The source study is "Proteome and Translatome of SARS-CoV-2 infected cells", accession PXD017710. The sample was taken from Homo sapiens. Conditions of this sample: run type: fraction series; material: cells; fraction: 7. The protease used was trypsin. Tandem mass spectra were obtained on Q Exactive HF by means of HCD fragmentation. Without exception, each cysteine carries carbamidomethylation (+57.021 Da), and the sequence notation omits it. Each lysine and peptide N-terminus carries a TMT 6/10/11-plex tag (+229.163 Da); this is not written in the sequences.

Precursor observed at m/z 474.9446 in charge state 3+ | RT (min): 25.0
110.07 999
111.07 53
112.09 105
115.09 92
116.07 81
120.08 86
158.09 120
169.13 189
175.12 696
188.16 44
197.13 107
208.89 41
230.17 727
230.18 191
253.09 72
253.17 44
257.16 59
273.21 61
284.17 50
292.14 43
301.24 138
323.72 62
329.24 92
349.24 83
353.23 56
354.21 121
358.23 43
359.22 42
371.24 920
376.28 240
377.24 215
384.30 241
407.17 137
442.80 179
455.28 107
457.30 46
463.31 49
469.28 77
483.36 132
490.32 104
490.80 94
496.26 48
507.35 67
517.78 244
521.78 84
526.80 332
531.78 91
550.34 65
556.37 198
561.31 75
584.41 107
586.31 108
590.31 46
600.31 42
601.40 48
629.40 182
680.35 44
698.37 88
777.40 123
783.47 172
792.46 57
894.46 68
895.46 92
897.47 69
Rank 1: FLRPGHDPVR [0.99]
Modifications: only the fixed ones | Formula: C62[13C]4H104N19[15N]O15 | Calculated monoisotopic mass: 1421.8095 Da | Precursor mass error: +1.8 ppm | Backbone bonds with an ion: 7 of 9 | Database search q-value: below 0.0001 | Protein: LLGL scribble cell polarity complex component 2 (LLGL2, Q6P1M3) | Position in protein: 4-13 | Observed mass: 1421.812 Da | Residues whose order the peaks leave open: G5-H6, P8-V9
Assigned peaks:
110.07 999 H immonium
111.07 53 unassigned
112.09 105 R-NH3 immonium
115.09 92 unassigned
116.07 81 unassigned
120.08 86 F immonium
158.09 120 y1-NH3+
169.13 189 int. PV-CO
175.12 696 y1+
188.16 44 unassigned
197.13 107 int. PV
208.89 41 unassigned
230.17 727 cleaved tag
230.18 191 unassigned
253.09 72 int. HD
253.17 44 unassigned
257.16 59 y2-NH3+
273.21 61 unassigned
284.17 50 unassigned
292.14 43 int. PGH
301.24 138 unassigned
323.72 62 b3++
329.24 92 unassigned
349.24 83 a1+
353.23 56 y3-H2O+
354.21 121 y3-NH3+
358.23 43 unassigned
359.22 42 unassigned
371.24 920 y3+
376.28 240 unassigned
377.24 215 b1+
384.30 241 unassigned
407.17 137 int. PGHD
442.80 179 unassigned
455.28 107 unassigned
457.30 46 unassigned
463.31 49 unassigned
469.28 77 b6++
483.36 132 unassigned
490.32 104 b2+
490.80 94 unassigned
496.26 48 unassigned
507.35 67 unassigned
517.78 244 unassigned
521.78 84 unassigned
526.80 332 b7++
531.78 91 unassigned
550.34 65 unassigned
556.37 198 unassigned
561.31 75 unassigned
584.41 107 unassigned
586.31 108 unassigned
590.31 46 unassigned
600.31 42 unassigned
601.40 48 unassigned
629.40 182 b3-NH3+
680.35 44 y6+
698.37 88 unassigned
777.40 123 y7+
783.47 172 b5-NH3+
792.46 57 unassigned
894.46 68 unassigned
895.46 92 unassigned
897.47 69 unassigned